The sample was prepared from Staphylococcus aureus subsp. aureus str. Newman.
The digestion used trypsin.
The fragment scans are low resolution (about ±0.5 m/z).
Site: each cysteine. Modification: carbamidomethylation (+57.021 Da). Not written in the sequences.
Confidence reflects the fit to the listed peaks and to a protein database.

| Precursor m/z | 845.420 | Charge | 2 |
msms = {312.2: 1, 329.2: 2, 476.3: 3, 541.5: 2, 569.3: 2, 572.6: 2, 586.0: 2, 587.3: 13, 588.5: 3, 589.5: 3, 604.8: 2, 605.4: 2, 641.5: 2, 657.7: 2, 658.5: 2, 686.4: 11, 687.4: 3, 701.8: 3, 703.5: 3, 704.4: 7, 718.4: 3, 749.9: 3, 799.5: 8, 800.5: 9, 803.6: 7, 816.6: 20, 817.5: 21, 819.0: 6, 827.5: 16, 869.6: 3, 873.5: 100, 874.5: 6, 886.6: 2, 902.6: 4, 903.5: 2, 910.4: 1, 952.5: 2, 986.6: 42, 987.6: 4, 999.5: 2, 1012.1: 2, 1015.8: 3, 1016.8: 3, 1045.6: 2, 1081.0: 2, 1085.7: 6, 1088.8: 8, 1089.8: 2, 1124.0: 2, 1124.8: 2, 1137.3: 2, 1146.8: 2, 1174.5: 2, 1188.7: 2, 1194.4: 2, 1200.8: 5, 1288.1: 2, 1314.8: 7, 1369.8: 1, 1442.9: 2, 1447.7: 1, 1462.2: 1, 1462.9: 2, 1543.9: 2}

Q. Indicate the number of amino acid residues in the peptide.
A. Residues: 15.

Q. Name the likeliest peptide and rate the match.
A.
- EFVNDVLGPQDDITK - 99%

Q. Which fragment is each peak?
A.
| m/z | ion |
|---|---|
| 873.5 | y8 |
| 986.6 | y9 |
| 817.5 | b7 |
| 816.6 | y7 |
| 587.3 | b5-H2O |
| 686.4 | b6-H2O |
| 800.5 | b7-NH3 |
| 1314.8 | y12 |
| 704.4 | b6 |
| 1085.7 | y10 |
| 874.5 | b8 |
| 1200.8 | y11 |
| 987.6 | y9 isotope |
| 588.5 | b5-H2O isotope |
| 476.3 | y4 |
| 1442.9 | b13 |

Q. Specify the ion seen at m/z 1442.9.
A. Peak m/z 1442.9 -> b13: the first 13 residues (EFVNDVLGPQDDI), charge 1+.

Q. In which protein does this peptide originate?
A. L-threonine dehydratase biosynthetic IlvA (ilvA, Q99SJ1), residues 354 to 368.

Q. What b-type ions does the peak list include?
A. b6, b7, b8 and b13.